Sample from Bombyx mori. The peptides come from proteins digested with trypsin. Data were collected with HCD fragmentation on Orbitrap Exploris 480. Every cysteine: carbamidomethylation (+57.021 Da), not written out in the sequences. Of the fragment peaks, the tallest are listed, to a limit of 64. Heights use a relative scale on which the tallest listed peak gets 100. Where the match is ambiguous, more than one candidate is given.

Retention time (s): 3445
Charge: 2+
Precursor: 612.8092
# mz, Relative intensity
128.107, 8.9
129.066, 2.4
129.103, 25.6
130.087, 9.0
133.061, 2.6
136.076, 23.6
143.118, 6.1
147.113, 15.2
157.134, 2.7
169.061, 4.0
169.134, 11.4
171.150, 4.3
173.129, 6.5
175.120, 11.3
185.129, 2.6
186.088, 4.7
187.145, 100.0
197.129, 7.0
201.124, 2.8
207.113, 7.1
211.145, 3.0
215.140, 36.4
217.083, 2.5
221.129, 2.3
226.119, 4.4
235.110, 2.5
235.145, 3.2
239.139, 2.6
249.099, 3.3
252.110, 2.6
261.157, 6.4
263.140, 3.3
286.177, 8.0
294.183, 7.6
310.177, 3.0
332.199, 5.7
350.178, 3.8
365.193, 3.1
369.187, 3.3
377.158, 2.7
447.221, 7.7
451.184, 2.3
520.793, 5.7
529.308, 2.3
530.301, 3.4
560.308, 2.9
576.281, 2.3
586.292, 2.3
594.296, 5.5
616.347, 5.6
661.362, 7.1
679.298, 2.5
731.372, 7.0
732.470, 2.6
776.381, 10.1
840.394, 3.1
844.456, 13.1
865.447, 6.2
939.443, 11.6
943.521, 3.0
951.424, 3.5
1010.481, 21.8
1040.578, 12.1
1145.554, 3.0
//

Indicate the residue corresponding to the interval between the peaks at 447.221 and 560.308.
That is a gap of 113.087, so it matches leucine or isoleucine (L/I) (residue mass 113.084).

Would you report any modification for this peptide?
Negative.

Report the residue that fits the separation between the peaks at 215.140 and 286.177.
The interval measures 71.037 and matches alanine (A), residue mass 71.037.

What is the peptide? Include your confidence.
1) TLAYDTLDANK: almost certain, 99%

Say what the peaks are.
y1-H2O 129.10, y1-NH3 130.09, immonium Y 136.08, y1 147.11, int(LA-CO) 157.13, int(LA) 185.13, a2 187.15, b2-H2O 197.13, int(AY-CO) 207.11, b2 215.14, int(DT) 217.08, int(AY) 235.11, y2 261.16, b3 286.18, y4 447.22, int(AYDT) 451.18, y5 560.31, y7 776.38, y8 939.44, y9 1010.48
Probably co-isolated: GQPVLDSGSPIR, 2+, precursor 613.33. Ions: y1 175.12, b2 186.09, y5 529.31, y6 616.35, y7 731.37, y8 844.46, y9 943.52, y10 1040.58